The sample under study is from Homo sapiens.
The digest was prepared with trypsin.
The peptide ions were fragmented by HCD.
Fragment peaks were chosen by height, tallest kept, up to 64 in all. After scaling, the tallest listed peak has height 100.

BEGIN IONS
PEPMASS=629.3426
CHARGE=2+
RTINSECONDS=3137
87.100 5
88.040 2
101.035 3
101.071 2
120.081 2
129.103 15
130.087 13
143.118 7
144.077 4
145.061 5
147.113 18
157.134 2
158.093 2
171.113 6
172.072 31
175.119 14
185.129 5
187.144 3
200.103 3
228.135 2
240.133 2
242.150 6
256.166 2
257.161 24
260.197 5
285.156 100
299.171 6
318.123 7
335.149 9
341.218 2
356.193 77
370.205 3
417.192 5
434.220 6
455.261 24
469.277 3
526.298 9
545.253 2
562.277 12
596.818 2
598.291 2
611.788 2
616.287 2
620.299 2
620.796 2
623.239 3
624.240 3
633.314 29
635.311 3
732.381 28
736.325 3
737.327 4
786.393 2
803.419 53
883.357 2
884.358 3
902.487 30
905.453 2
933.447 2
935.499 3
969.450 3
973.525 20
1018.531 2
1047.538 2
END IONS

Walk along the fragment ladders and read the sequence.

Precursor: m/z 629.3426; charge: 2+; neutral mass: 1256.671 Da.

Series: y; read from: C-terminus; start: water plus a proton (19.018):
y1 175.119: +156.101 = R
y2 335.149: +160.030 = C(+57.02)
y3 434.220: +99.071 = V
y4 562.277: +128.057 = Q
y5 633.314: +71.037 = A
y6 732.381: +99.067 = V
y7 803.419: +71.038 = A
y8 902.487: +99.068 = V
y9 973.525: +71.038 = A
MH+ exceeds the last y ion by 284.15, corresponding to possibly Q + R (order not shown)

From the N-terminus, the b series, with one proton (1.007) as its origin:
b1 101.035: +100.028 = G with the terminal +43.01
b2 172.072: +71.037 = A
b3 285.156: +113.084 = L/I
b4 356.193: +71.037 = A
b5 455.261: +99.068 = V
b6 526.298: +71.037 = A

matched_peptide = (carb)-GALAVAVAQVC(cam)R; calculated_mass = 1256.666 Da. These steps cannot tell L from I.

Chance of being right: 0.99
Interpreted peaks: y1 (175.119), y2 (335.149), y3 (434.220), y4 (562.277), y5 (633.314), y6 (732.381), y7 (803.419), y8 (902.487), y9 (973.525), b1 (101.035), b2 (172.072), b3 (285.156), b4 (356.193), b5 (455.261), b6 (526.298), y1-NH3 (158.093), y2-NH3 (318.123), y3-NH3 (417.192), y4-NH3 (545.253), y5-NH3 (616.287), y7-NH3 (786.393), a2 (144.077), a3 (257.161), internal AV-CO (143.118), internal AL-CO (157.134), internal AV (171.113), internal AL (185.129), internal AQ (200.103), internal QV (228.135), internal AVA (242.150), internal ALA (256.166), internal VAQ (299.171), internal AVAV (341.218), internal AVAQ (370.205), Imm-Q (101.071)